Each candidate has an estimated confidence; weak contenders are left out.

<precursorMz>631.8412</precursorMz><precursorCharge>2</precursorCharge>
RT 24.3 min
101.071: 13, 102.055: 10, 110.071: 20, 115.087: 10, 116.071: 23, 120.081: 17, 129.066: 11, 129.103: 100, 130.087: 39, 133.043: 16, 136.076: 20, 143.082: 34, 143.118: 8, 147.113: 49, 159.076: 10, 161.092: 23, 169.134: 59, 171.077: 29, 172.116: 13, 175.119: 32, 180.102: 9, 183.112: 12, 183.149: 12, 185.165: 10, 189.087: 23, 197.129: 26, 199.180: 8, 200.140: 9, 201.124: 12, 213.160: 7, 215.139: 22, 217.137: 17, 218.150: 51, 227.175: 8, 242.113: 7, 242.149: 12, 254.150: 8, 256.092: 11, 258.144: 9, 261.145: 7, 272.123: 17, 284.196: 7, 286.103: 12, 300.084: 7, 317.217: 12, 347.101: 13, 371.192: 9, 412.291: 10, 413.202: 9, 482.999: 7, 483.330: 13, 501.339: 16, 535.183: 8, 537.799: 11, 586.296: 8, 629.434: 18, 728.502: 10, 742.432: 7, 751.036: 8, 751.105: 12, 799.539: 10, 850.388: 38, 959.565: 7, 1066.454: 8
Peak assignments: 147.11 y1 +K | 218.15 y2 +A | 317.22 y3 +V | 501.34 y5 +LA | 629.43 y6 +K | 728.50 y7 +V | 799.54 y8 +A | 959.57 y9 +C[Carbamidomethyl] | 537.80 y10(2+) +D | 189.09 b2 +ST | 535.18 b5 +DC[Carbamidomethyl]A | 129.10 y1-H2O | 130.09 y1-NH3 | 200.14 y2-H2O | 201.12 y2-NH3 | 171.08 b2-H2O | 286.10 b3-H2O | 161.09 a2 | 242.15 internal-AVA | 284.20 internal-LAV | 347.10 internal-DC[Carbamidomethyl]A | 412.29 internal-AVKL | 133.04 immonium C(cam)
Peptide: STDC[Carbamidomethyl]AVKLAVAK, probability 0.99
Theoretical neutral mass: 1261.6700 Da | Precursor error: -1.7 ppm | Matched intensity: 46% | Measured neutral mass: 1261.668 Da

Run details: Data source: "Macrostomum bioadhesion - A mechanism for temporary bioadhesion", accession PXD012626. Source species: Macrostomum lignano. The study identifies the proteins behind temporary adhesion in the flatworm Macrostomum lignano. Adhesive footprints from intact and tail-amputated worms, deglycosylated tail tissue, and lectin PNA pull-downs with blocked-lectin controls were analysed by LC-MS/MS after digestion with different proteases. Sample details: strain: DV1. Protease for the digest: trypsin. Fragmentation was carried out by HCD, with Q Exactive as the instrument.